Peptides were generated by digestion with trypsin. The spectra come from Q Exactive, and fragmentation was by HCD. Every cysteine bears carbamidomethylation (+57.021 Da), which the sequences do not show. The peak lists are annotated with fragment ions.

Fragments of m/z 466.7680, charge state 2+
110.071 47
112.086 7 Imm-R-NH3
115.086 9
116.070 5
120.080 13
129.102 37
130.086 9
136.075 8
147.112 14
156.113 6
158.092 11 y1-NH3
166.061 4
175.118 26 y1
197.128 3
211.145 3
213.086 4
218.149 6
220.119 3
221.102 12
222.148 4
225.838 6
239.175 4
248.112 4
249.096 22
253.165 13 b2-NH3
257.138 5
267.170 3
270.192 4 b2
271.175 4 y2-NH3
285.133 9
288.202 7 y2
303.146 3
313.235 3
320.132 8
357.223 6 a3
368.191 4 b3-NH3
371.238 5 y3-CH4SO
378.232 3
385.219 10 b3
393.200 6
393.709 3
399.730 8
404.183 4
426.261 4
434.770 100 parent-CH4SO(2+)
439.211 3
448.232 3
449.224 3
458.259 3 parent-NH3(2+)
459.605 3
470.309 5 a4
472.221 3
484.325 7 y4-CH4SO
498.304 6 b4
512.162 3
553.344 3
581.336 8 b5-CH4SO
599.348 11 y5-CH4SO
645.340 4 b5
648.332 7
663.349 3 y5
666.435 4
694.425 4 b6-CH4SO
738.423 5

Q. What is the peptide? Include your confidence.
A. LRDLM[+15.9949]LR
Probability: 98%
Next best: none

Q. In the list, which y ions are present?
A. y1, y2 and y5.

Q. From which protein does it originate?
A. Protein polybromo-1 (PBRM1, Q86U86), residues 1669 to 1675.

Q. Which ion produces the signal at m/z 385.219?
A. The peak at m/z 385.219 comes from b3, that is, the first 3 residues (LRD), charge 1+.

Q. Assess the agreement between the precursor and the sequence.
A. -6.3 ppm, based on a calculated m/z of 466.7709.